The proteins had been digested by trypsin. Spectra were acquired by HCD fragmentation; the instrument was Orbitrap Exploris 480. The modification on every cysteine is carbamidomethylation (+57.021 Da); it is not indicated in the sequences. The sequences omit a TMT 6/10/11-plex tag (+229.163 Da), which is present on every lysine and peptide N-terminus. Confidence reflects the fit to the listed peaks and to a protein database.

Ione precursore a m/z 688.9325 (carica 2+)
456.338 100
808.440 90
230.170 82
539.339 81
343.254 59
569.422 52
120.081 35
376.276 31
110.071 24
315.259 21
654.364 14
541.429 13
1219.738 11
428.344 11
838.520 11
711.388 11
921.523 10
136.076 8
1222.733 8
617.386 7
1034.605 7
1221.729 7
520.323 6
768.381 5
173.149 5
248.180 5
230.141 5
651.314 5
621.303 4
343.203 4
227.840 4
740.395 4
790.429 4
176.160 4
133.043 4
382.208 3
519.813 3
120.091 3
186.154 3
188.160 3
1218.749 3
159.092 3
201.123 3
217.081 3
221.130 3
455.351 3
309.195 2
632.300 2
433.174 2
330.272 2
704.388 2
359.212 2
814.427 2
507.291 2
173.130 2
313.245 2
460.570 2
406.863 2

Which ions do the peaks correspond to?
m/z 136.076: Imm-Y
m/z 230.170: intact tag
m/z 315.259: a1
m/z 343.254: b1
m/z 376.276: y1
m/z 428.344: a2
m/z 433.174: int. PGN(deam)Y
m/z 456.338: b2
m/z 539.339: y2
m/z 541.429: a3
m/z 569.422: b3
m/z 654.364: y3
m/z 711.388: y4
m/z 808.440: y5
m/z 838.520: b6
m/z 921.523: y6
m/z 1034.605: y7

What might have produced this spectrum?
LLIPGN(deam)YK (0.99)